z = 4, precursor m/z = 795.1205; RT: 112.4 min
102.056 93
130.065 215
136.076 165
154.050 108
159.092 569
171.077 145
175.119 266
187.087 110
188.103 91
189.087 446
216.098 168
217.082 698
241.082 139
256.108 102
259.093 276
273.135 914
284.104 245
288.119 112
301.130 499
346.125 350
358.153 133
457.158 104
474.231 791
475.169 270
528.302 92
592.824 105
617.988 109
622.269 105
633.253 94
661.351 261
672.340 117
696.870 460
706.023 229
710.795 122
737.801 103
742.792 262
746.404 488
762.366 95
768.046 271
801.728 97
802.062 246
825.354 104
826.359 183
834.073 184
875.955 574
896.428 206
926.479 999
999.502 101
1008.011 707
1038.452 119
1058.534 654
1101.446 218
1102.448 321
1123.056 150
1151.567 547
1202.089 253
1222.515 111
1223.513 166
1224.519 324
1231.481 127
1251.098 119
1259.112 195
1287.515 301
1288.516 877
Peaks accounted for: 175.12: y1+; 528.30: y9++; 592.82: y10++; 661.35: y11++; 696.87: y12++; 746.40: y13++; 875.96: y15++; 926.48: y16++; 617.99: y16+++; 1008.01: y17++; 672.34: y17+++; 1058.53: y18++; 706.02: y18+++; 1123.06: y19++; 1151.57: y20++; 768.05: y20+++; 1202.09: y21++; 801.73: y21+++; 1259.11: y22++; 217.08: b2+; 346.13: b3+; 475.17: b4+; 999.50: y17-NH3++; 457.16: b4-H2O+; 189.09: a2+; 188.10: internal NT-CO; 216.10: internal NT; 241.08: internal EE-H2O; 259.09: internal EE; 273.14: internal WN-CO; 288.12: internal TGE; 301.13: internal WN; 102.06: immonium E; 136.08: immonium Y; 159.09: immonium W; 802.06: y21+++ isotope
ID: SEEEWNTGETYTC(+57.02)VVAHEALPNRVTER (prob. 99%)
PTMs: carbamidomethylation on C13 | Elemental formula: C134H205N39O49S | Calculated monoisotopic mass: 3176.4469 Da | Precursor error: +1.9 ppm | Backbone bonds with an ion: 17 of 26 | Source protein: Immunoglobulin heavy constant mu (IGHM, P01871) | Location: 401-427 | Protein's organism: Homo sapiens | Neutral mass: 3176.453 Da | Residues whose order the peaks leave open: S1-E2, C13-V14, A19-E26

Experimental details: The sample was taken from Homo sapiens. The sample: material: stimulated saliva; extract: LysC and trypsin digest; method: nano-LC C18 reversed phase, Q Exactive HF, top12 DDA HCD. How were the ions fragmented? By HCD.